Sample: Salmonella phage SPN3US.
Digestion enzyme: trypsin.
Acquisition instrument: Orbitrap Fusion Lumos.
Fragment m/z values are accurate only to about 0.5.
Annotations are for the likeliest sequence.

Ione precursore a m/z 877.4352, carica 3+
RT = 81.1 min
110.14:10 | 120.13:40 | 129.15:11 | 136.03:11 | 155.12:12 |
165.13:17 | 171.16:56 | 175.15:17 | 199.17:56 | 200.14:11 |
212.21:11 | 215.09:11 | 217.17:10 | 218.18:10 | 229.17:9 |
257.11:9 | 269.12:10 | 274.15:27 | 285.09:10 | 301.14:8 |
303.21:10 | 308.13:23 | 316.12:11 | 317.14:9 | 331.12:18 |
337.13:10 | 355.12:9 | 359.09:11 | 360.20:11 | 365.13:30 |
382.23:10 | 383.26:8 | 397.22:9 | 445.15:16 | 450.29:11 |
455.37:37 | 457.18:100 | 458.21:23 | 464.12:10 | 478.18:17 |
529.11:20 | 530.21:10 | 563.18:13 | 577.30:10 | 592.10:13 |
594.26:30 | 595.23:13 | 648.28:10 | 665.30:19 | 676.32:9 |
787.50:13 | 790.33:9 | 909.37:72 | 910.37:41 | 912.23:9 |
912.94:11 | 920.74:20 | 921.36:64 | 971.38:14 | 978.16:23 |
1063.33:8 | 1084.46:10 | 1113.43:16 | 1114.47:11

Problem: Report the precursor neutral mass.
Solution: 2629.284 Da, found by subtracting 1.00728 from the m/z and multiplying the difference by 3.

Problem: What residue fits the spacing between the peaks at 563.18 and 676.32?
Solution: The distance between the peaks is 113.14, which fits the residue mass of leucine or isoleucine (L/I), 113.08.

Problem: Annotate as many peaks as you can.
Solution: y1 175.15; y3 360.20; y4 457.18; y4++ 229.17; y5 594.26; y6 665.30; y8 909.37; y8++ 455.37; y10 1113.43; y15++ 787.50; y18++ 921.36; y19++ 978.16; y21++ 1063.33; b2 199.17; b5 563.18; b6 676.32; b7 790.33; y5-NH3 577.30; a2 171.16; y6-NH3 or a6 648.28; immonium H 110.14; immonium F 120.13; y4 M+1 458.21; y5 M+1 595.23; y8 M+1 910.37; y10 M+1 1114.47

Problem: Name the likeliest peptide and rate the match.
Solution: VVFC[Carbamidomethyl]GINPGLSSANTGFPFAHPANR
Confidence in the match: 99%

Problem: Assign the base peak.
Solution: The annotation at m/z 457.18 is y4, which stands for the last 4 residues (PANR), charge 1+.

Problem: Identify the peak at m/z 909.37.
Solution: The m/z 909.37 peak is y8, meaning the last 8 residues (PFAHPANR), charge 1+.